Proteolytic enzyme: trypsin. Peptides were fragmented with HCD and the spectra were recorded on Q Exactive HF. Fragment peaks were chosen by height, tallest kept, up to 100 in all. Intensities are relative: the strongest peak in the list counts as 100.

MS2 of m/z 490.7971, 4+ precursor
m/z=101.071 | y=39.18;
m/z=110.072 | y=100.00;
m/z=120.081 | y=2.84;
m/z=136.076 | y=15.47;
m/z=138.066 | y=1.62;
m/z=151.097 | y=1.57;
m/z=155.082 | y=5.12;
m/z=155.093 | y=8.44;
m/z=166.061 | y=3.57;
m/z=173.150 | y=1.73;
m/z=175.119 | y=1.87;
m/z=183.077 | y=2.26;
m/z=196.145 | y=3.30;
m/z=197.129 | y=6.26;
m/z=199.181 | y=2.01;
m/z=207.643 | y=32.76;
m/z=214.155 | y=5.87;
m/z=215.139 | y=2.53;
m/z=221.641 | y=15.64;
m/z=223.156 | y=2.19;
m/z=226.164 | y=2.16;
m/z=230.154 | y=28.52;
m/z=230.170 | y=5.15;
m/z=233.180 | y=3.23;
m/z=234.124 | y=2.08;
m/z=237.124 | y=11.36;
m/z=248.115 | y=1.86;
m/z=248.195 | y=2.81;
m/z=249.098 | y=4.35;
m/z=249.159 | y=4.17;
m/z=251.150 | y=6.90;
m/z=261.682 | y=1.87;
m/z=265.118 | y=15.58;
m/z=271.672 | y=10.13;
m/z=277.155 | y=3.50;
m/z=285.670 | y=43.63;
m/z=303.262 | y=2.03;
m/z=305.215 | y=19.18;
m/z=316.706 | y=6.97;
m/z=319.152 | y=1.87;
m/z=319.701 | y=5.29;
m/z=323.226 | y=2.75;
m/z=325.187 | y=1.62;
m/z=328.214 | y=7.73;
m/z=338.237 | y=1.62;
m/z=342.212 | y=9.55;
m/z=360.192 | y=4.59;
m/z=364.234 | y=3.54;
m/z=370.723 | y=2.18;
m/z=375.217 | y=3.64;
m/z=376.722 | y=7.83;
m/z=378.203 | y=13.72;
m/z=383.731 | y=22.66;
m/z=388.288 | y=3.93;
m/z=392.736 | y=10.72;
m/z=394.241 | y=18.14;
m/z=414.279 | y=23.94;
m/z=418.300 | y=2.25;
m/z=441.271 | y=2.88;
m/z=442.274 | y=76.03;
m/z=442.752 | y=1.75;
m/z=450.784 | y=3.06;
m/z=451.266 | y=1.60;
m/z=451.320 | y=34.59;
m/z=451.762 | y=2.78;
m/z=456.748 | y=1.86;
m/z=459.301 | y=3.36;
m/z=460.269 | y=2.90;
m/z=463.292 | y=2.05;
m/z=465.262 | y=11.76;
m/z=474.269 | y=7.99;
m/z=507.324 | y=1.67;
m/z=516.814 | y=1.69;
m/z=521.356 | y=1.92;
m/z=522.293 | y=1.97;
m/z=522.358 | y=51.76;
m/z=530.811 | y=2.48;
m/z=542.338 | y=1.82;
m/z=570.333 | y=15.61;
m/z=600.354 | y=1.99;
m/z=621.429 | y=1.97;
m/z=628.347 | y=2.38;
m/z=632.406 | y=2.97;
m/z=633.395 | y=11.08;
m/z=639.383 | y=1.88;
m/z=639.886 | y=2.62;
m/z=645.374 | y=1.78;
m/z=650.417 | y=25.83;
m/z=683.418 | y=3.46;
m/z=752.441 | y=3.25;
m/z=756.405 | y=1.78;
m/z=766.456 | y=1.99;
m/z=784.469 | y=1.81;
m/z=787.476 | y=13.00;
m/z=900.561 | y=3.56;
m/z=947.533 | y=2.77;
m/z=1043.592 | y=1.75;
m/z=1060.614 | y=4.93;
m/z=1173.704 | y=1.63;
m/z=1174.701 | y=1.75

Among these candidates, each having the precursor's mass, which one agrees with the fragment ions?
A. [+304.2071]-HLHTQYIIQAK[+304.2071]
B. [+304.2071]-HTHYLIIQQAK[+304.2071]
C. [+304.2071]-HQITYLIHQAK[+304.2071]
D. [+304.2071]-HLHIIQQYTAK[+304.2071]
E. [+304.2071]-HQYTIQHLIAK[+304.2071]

C, i.e. [+304.2071]-HQITYLIHQAK[+304.2071].

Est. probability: 0.99
Peak labels:
- immonium Q, 101.071
- immonium H, 110.072
- immonium Y, 136.076
- internal IT-H2O, 197.129
- internal IT, 215.139
- b1++, 221.641
- internal IH-CO, 223.156
- y1++, 226.164
- internal TY-CO, 237.124
- internal IH, 251.150
- y2++, 261.682
- internal TY, 265.118
- b2-NH3++, 277.155
- b2++, 285.670
- cleaved tag, 305.215
- b3++, 342.212
- internal ITY-H2O, 360.192
- internal LIH, 364.234
- internal ITY, 378.203
- b4-H2O++, 383.731
- b4++, 392.736
- y4++, 394.241
- a1, 414.279
- b1, 442.274
- y5++, 450.784
- y1, 451.320
- b5-H2O++, 465.262
- b5++, 474.269
- y6++, 507.324
- b6-NH3++, 522.293
- y2, 522.358
- b6++, 530.811
- a2, 542.338
- b2, 570.333
- y3-H2O, 632.406
- y3-NH3, 633.395
- y8++, 639.383
- y8++ isotope, 639.886
- y3, 650.417
- b3, 683.418
- b4-H2O, 766.456
- b4, 784.469
- y4, 787.476
- y5, 900.561
- b5, 947.533
- b6-NH3, 1043.592
- b6, 1060.614
- b7, 1173.704
- b7 isotope, 1174.701